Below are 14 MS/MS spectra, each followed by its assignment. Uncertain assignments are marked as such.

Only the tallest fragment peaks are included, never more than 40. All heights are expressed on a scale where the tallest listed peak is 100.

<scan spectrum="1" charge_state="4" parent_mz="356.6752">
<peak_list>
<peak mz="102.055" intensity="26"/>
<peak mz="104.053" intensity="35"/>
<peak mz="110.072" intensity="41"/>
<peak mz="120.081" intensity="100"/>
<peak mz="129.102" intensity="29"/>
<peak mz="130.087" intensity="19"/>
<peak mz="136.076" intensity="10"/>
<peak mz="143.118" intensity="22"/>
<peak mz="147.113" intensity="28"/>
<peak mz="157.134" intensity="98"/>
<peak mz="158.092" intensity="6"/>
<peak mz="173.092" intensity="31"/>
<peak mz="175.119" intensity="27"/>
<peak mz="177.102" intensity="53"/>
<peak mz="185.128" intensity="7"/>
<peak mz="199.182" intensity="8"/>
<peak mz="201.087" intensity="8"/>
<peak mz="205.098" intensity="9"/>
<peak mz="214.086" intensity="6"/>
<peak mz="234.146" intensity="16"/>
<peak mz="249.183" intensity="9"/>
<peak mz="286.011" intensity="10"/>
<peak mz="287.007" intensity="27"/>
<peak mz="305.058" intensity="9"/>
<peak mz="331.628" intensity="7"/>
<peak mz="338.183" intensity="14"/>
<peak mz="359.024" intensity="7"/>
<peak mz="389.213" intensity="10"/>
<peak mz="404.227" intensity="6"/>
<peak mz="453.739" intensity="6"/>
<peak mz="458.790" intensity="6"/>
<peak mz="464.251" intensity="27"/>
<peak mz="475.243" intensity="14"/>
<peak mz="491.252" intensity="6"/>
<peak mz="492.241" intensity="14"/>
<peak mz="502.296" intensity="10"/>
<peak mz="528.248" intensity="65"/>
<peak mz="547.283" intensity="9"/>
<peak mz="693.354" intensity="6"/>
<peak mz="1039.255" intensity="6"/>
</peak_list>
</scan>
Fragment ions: none
Matches: no confident match

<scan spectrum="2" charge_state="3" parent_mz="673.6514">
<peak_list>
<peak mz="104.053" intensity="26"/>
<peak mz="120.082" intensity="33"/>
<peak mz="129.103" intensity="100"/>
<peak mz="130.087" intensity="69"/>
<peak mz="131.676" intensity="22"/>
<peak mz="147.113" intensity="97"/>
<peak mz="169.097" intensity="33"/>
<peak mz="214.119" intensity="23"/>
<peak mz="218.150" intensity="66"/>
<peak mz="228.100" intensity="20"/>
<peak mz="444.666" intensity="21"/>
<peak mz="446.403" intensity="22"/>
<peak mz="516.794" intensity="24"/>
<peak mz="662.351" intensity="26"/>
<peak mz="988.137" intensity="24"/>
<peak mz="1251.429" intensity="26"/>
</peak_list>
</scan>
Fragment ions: 120.08 Imm-F; 129.10 y1-H2O; 130.09 y1-NH3; 147.11 y1
Matches:
  KEFEQTTLEENVYC[+71.0371]SK (25%)

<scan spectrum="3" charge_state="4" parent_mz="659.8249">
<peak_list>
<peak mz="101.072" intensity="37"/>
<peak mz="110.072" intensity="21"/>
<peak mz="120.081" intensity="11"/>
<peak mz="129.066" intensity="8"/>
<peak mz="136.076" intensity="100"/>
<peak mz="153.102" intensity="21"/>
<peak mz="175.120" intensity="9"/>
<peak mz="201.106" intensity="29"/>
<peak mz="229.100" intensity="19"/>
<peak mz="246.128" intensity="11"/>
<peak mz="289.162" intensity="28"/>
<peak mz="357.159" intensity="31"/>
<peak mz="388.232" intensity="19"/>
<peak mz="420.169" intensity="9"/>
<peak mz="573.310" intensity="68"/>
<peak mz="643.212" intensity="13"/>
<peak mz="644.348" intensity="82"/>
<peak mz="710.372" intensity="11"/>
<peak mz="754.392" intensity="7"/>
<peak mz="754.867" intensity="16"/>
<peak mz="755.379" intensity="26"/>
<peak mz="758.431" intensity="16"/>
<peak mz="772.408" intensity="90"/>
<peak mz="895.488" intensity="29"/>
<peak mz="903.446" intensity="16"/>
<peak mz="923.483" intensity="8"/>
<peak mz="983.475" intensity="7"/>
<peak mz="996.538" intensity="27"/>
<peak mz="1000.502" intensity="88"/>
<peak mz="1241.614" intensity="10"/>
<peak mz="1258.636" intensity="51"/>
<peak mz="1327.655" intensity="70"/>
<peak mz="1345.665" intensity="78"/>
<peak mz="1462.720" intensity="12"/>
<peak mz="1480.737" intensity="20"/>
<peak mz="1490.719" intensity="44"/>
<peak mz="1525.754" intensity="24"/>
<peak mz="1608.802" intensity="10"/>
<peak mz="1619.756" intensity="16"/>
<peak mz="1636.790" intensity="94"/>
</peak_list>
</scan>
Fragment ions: none
Matches: no peptide assigned

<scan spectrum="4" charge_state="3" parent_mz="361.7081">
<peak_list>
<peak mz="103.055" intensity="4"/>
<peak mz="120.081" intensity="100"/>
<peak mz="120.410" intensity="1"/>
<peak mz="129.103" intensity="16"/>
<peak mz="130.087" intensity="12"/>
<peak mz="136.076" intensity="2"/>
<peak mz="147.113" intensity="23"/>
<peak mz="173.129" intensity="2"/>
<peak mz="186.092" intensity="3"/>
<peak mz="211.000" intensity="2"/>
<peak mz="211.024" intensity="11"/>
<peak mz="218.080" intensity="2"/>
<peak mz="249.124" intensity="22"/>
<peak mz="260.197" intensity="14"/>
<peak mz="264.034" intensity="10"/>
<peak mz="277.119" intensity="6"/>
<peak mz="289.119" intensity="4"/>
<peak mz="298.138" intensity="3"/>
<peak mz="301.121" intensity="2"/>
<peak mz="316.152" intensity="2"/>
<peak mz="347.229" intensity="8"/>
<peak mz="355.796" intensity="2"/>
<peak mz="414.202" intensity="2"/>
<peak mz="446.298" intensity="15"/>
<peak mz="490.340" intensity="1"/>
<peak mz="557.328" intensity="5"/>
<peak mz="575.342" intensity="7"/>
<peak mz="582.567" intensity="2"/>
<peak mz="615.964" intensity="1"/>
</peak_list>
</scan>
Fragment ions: none
Matches: unknown

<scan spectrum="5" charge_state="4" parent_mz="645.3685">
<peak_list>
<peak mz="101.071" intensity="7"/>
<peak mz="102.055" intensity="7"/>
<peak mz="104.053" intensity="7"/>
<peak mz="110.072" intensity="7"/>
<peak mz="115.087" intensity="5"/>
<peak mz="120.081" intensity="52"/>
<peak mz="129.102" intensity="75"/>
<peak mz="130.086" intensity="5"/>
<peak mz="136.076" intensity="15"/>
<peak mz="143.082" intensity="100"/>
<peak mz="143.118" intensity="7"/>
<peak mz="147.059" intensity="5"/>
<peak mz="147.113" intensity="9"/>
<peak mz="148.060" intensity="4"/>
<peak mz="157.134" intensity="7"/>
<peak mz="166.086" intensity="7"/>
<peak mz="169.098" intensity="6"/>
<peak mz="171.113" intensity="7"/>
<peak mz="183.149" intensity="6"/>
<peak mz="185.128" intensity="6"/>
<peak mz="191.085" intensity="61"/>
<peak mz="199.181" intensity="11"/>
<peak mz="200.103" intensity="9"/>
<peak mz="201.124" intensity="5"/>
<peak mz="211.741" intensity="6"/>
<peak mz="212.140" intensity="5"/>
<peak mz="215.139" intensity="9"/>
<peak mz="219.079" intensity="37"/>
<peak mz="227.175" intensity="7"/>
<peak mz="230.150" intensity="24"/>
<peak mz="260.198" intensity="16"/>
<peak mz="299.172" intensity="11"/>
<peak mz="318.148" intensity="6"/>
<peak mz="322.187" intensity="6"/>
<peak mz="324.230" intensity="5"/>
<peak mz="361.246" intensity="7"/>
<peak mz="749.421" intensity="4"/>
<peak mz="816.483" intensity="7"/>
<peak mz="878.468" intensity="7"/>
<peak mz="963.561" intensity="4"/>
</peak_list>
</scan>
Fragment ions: 101.07 Imm-Q; 102.06 Imm-E; 104.05 Imm-M; 110.07 Imm-H; 191.09 a2; 219.08 b2; 260.20 y2; 299.17 int(VAQ); 318.15 b3; 324.23 int(PII); 361.25 y3
Matches:
  SMVAQVEHTIVITKDEPIILTKL (60%)

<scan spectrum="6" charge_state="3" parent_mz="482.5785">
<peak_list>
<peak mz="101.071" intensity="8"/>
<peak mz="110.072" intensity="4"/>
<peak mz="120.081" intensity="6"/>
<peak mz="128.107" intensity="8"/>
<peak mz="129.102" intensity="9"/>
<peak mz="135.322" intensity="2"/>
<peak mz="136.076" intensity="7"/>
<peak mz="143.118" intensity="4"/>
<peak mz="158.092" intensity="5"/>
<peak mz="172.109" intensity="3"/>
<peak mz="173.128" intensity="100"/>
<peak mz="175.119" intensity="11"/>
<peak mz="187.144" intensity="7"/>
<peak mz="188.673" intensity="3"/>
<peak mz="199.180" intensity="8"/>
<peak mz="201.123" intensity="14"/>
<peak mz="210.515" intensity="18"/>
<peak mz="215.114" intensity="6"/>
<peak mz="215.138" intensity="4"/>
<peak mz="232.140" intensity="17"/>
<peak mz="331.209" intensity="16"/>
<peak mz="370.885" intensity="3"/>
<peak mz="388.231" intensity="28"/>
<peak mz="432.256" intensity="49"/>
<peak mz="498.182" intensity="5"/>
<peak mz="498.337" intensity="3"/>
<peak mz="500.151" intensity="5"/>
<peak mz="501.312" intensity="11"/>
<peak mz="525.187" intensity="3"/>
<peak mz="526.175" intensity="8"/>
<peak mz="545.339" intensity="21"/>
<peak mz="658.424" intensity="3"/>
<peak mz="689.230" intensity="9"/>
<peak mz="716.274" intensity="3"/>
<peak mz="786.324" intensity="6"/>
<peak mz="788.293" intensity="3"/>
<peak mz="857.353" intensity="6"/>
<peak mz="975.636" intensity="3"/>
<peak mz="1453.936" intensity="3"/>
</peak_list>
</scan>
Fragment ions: none
Matches: not identified

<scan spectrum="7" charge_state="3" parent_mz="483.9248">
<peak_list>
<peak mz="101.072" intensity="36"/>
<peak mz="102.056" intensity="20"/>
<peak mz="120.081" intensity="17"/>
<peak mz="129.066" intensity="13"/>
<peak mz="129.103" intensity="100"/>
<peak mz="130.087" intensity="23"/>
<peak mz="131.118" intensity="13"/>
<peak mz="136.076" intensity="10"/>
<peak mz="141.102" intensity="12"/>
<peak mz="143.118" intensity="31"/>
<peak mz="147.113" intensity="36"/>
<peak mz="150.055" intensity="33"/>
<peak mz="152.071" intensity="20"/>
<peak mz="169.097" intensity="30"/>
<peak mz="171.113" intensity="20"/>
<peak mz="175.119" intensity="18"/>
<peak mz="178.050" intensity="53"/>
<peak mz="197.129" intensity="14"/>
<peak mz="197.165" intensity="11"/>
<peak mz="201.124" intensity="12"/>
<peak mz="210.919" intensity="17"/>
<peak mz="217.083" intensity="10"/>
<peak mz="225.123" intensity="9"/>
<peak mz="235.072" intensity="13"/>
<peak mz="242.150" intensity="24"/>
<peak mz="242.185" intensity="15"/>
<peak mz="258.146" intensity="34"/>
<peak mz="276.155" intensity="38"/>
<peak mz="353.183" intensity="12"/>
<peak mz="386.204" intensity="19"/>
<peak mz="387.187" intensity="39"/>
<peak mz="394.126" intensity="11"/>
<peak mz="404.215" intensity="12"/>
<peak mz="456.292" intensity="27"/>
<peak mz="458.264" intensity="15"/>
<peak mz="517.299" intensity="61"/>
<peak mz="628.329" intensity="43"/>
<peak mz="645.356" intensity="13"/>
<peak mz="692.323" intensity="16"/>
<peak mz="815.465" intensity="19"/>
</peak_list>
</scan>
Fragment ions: none
Matches: none found

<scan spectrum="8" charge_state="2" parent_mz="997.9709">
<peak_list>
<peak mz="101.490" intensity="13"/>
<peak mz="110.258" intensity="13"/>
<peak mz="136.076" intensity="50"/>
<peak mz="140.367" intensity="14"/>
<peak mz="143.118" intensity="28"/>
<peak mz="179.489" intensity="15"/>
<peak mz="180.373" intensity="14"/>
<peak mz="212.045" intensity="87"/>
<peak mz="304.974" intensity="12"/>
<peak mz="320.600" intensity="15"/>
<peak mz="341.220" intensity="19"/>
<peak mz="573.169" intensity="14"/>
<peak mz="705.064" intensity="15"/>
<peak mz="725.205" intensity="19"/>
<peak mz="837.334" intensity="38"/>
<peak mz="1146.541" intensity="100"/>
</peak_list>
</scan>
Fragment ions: 136.08 Imm-Y; 1146.54 y9
Matches:
  SWFSPPFYEQTLSFMK (35%)

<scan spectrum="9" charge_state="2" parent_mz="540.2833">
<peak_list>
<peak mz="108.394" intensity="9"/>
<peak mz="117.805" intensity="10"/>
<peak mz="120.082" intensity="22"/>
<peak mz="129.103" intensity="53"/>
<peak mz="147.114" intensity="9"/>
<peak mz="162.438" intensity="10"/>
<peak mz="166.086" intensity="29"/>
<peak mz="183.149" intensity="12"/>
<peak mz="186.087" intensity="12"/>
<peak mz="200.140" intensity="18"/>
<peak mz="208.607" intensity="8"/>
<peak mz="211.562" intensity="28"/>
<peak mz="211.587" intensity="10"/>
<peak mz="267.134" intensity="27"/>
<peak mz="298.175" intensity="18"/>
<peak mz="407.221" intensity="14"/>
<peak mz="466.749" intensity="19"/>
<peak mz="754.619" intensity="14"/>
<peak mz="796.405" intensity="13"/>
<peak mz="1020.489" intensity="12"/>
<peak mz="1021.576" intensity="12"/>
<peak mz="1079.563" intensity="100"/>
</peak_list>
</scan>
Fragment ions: none
Matches: no confident match

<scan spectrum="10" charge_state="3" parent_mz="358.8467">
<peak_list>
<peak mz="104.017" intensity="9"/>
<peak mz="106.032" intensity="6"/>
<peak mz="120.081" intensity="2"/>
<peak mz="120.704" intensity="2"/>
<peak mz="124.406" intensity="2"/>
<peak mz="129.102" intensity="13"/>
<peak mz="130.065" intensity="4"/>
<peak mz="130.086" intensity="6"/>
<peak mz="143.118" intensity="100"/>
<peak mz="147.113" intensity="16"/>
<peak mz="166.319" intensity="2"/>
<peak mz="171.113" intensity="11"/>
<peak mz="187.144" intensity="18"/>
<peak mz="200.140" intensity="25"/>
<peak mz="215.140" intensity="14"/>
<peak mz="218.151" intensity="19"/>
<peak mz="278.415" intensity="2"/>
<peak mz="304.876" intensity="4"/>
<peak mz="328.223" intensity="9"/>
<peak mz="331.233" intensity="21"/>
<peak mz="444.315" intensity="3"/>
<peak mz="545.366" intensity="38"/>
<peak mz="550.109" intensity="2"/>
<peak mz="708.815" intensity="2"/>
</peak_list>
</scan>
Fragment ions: none
Matches: not identified

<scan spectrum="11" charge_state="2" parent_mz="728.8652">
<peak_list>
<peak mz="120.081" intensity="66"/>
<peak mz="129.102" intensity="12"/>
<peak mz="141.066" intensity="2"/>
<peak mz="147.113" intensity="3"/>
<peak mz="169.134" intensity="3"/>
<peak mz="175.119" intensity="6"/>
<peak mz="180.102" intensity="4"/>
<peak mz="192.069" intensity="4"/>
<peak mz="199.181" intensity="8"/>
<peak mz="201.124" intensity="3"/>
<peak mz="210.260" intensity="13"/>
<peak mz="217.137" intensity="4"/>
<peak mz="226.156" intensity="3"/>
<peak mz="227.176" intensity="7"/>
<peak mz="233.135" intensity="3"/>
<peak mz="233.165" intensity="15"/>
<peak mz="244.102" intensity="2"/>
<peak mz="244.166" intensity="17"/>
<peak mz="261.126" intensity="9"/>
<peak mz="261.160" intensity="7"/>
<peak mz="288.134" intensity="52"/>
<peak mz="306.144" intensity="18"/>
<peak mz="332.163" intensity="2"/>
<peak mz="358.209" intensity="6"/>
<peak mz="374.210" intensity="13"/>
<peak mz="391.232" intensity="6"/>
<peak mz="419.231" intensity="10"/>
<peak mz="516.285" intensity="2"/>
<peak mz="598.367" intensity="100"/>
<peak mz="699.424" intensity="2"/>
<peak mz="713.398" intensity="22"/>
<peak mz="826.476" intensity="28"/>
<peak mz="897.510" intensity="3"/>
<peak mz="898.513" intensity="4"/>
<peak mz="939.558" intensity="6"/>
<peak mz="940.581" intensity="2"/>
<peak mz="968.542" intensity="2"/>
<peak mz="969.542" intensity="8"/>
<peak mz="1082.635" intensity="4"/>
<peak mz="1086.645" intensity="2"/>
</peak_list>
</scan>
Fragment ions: none
Matches: unidentified

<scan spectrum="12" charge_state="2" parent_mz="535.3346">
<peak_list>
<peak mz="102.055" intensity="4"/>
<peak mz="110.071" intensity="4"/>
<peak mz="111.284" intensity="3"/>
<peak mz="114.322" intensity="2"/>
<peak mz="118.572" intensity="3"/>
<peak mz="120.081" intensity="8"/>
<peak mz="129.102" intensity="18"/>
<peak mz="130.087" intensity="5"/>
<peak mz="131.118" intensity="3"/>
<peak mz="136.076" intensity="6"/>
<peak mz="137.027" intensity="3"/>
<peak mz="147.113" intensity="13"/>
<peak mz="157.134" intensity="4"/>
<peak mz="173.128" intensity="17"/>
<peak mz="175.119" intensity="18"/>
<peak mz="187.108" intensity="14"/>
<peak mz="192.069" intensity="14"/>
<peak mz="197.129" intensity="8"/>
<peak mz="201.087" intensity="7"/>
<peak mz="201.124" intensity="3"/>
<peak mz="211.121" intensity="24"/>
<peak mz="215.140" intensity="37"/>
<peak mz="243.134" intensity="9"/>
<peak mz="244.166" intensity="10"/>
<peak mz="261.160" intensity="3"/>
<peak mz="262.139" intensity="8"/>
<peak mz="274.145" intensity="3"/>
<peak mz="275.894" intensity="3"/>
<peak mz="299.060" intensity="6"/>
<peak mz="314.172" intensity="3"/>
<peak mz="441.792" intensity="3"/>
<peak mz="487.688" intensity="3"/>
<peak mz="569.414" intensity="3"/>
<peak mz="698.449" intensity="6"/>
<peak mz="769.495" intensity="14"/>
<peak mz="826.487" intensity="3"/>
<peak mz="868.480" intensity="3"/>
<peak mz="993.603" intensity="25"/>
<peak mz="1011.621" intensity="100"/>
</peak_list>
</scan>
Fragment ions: 129.10 y1-H2O; 130.09 y1-NH3; 147.11 y1; 173.13 a2; 201.12 b2; 244.17 y2; 826.49 b8
Matches:
  TVQAVLTIPK (40%)

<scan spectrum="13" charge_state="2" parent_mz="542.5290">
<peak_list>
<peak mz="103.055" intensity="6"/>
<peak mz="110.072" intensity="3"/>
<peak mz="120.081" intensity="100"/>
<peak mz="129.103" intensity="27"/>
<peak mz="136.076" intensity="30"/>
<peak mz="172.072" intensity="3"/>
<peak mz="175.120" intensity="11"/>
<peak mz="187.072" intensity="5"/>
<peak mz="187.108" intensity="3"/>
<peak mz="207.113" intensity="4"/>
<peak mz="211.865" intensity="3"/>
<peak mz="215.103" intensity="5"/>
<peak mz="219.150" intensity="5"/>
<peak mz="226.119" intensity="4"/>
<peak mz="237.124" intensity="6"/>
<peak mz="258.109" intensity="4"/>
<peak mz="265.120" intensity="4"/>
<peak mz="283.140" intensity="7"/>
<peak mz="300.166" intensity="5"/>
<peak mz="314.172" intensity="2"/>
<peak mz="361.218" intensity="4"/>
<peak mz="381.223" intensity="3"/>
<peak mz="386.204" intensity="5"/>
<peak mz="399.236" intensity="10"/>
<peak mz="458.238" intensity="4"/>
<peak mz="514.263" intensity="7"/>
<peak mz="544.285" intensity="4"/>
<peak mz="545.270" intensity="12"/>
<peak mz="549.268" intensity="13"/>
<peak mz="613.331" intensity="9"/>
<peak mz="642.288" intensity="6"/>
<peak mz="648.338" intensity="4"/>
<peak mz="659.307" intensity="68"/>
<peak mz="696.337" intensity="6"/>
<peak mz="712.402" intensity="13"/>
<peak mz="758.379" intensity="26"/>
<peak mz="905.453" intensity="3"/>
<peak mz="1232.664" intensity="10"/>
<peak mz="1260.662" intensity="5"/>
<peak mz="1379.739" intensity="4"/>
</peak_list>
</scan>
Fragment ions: none
Matches: none found

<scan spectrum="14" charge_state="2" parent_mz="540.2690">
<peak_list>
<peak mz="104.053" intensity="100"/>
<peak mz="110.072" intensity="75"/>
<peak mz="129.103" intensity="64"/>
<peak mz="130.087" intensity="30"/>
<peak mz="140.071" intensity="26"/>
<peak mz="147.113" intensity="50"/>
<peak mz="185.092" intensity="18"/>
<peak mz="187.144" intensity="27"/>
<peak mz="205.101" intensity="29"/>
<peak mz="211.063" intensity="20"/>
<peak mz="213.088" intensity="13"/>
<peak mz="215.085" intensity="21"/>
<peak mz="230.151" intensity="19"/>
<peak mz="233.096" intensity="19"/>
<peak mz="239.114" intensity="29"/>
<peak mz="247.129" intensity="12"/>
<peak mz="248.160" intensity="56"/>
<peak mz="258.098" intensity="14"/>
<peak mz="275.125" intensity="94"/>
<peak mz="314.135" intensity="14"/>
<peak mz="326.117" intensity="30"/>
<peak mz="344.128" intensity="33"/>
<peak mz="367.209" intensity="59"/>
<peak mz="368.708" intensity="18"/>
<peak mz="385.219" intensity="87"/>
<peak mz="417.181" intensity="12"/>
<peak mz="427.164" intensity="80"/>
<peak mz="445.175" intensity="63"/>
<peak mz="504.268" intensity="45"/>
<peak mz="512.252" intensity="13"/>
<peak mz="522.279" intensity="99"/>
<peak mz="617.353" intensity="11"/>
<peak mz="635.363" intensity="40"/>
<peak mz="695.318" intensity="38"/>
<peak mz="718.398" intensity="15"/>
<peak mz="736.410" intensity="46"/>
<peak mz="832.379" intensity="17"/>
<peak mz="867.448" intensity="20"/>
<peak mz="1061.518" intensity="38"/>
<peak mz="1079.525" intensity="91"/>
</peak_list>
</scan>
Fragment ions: none
Matches: none found

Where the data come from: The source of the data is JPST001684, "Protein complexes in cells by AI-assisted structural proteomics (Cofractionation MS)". The sample material stems from Bacillus subtilis subsp. subtilis str. 168. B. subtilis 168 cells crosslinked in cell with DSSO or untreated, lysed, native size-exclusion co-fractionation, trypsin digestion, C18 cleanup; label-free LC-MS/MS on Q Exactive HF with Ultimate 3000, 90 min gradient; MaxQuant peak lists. Digested with trypsin.